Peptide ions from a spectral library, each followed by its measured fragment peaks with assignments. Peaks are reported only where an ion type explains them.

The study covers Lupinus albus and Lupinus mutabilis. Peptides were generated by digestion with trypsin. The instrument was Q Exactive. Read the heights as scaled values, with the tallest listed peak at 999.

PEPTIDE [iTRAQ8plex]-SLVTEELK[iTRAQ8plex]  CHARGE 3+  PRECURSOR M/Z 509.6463
[
305.212 183 = intact tag
392.245 198 = b1+
451.318 999 = y1+
477.338 64 = a2+
487.320 81 = b2-H2O+
505.332 386 = b2+
564.401 282 = y2+
576.405 59 = a3+
604.398 264 = b3+
675.430 73 = y3-H2O+
687.434 135 = b4-H2O+
693.433 102 = y3+
705.442 79 = b4+
834.487 116 = b5+
963.526 139 = b6+
]
Posterior probability: 0.99